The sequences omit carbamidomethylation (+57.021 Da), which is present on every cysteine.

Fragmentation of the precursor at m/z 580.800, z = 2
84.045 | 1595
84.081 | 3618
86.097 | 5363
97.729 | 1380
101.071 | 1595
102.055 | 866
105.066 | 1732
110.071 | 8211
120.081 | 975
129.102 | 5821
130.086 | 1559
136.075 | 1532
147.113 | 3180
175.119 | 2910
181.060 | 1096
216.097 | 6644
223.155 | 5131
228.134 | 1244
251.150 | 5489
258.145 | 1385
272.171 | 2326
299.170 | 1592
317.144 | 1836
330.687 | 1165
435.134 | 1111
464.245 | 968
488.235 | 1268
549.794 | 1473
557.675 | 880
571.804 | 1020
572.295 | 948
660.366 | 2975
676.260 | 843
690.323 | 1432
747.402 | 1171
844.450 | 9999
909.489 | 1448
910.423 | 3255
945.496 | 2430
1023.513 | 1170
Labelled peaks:
84.05,Imm-Q-NH3
86.10,Imm-L/I
101.07,Imm-Q
175.12,y1
216.10,b2
317.14,b3
330.69,y6++
464.25,y9-H2O++
660.37,y6
747.40,y7
844.45,y8
945.50,y9
Sequence: SQTPSPSTLSR
Estimated confidence: very high
PTMs: none
Intensity explained: 38%
Cleavages seen: 5 of 10
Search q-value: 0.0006
Taxon: Mus musculus

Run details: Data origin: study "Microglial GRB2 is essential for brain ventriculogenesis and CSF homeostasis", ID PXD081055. Taxon: Mus musculus. Recorded for this sample: material: whole brain; genotype: microglia-specific Grb2 knockout (Cx3cr1-Cre Grb2 fl/fl); health: hydrocephalus. Protease for the digest: trypsin. Precursors were fragmented using HCD; instrument: Q Exactive Plus.